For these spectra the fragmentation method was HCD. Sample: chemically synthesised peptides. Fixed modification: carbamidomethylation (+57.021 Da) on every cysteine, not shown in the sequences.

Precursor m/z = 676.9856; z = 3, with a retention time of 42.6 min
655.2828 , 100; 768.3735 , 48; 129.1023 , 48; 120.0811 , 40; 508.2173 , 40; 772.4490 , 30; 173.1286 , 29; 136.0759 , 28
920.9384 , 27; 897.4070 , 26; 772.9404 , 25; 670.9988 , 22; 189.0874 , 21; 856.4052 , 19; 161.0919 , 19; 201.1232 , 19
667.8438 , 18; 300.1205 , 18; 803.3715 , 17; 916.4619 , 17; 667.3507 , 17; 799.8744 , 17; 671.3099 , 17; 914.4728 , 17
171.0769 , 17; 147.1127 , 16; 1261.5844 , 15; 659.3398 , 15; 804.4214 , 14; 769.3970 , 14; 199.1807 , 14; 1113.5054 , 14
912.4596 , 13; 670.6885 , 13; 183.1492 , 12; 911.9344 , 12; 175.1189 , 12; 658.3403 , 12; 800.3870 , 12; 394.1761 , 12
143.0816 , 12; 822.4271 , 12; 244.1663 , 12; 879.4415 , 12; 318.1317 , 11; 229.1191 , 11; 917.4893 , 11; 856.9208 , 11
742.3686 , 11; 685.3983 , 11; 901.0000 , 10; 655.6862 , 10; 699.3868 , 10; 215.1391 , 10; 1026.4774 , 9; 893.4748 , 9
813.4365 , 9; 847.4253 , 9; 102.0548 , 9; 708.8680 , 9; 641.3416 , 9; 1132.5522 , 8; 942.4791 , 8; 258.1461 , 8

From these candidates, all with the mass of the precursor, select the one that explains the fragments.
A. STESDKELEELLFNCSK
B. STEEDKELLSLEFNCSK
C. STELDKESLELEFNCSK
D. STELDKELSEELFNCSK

STELDKELSEELFNCSK (D).

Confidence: near certain, 99%
Peak labels: {"102.0548": "Imm-E", "120.0811": "Imm-F", "129.1023": "y1-H2O", "147.1127": "y1", "161.0919": "a2", "171.0769": "b2-H2O", "173.1286": "internal-LS-CO", "189.0874": "b2", "201.1232": "internal-LS", "229.1191": "internal-LD", "258.1461": "internal-KE", "300.1205": "b3-H2O", "318.1317": "b3", "394.1761": "y3", "508.2173": "y4", "655.2828": "y5", "671.3099": "prec-NH3^3", "742.3686": "y12^2", "768.3735": "y6", "799.8744": "y13^2", "803.3715": "b7", "847.4253": "y14-H2O^2", "856.4052": "y14^2", "897.4070": "y7", "911.9344": "y15-H2O^2", "916.4619": "b8", "920.9384": "y15^2", "1113.5054": "y9", "1132.5522": "b10", "1261.5844": "b11"}